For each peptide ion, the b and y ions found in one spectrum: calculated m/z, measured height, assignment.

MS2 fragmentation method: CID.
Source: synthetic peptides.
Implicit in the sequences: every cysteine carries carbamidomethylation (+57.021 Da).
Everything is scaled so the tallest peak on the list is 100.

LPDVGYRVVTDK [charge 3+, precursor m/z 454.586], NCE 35
211.144 2 b2
326.171 1 b3
469.259 6 y8(2+)
518.793 8 y9(2+)
550.809 1 b10(2+)
561.324 1 y5
576.306 37 y10(2+)
608.322 7 b11(2+)
624.833 100 y11(2+)
645.324 1 b6

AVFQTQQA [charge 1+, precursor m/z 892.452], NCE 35
318.181 1 b3
346.172 4 y3
446.240 8 b4
447.220 13 y4
547.287 23 b5
575.278 12 y5
675.346 56 b6
722.347 44 y6
803.405 100 b7

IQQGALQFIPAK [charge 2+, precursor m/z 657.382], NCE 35
218.150 2 y2
242.150 17 b2
315.203 84 y3
352.211 1 y6(2+)
370.208 12 b3
427.230 3 b4
428.287 21 y4
444.271 1 y8(2+)
498.267 8 b5
536.811 28 y10(2+)
575.355 16 y5
600.840 17 y11(2+)
611.351 11 b6
703.414 18 y6
739.410 8 b7
816.498 17 y7
886.478 18 b8
887.535 13 y8
944.556 41 y9
999.562 100 b9
1072.615 82 y10
1096.615 3 b10
1167.652 5 b11

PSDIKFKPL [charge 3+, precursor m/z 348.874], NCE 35
229.155 3 y2
300.119 43 b3
316.710 3 y5(2+)
373.252 100 y6(2+)
413.203 1 b4
474.282 3 y8(2+)
504.318 9 y4
632.413 1 y5